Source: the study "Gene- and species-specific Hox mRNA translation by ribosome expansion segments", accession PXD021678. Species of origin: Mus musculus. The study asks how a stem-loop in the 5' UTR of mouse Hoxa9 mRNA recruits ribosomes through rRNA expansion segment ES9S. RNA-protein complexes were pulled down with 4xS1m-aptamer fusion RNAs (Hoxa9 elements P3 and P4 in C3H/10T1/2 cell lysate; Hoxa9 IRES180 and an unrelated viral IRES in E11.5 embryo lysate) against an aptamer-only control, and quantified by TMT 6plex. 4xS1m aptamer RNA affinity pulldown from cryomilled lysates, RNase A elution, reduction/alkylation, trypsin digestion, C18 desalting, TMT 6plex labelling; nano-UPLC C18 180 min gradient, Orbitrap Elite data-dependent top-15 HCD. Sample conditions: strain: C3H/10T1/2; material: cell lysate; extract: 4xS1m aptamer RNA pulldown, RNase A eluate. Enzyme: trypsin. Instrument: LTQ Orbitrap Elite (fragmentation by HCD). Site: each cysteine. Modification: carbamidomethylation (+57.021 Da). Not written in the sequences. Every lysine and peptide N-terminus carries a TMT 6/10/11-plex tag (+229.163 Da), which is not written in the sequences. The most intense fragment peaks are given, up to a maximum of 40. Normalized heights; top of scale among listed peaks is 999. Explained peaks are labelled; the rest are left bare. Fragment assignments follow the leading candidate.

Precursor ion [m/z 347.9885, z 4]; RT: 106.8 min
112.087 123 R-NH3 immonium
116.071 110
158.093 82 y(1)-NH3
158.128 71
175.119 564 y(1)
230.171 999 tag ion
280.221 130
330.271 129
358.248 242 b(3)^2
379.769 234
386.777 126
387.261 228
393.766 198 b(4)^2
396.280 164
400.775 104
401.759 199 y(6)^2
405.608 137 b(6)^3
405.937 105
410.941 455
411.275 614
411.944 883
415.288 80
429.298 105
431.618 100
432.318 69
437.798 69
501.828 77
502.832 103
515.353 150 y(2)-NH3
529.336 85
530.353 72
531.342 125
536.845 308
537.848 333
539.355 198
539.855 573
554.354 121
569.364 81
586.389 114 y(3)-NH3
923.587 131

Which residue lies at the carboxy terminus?
Arginine [R].

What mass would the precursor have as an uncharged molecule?
By the relation M = (m/z − 1.00728) × 4, M is 1387.925 Da.

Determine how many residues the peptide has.
Number of residues: 7.

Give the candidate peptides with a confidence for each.
KAGAAKR
Assignment confidence: secure

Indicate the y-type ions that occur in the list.
y1 and y6.

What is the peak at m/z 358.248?
That's b(3)^2 at m/z 358.248, in other words the first 3 residues (KAG), charge 2+.

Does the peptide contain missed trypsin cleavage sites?
missed=2; after K1 and K6.

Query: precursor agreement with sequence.
We calculate m/z 347.9881, so the error is +1.2 ppm.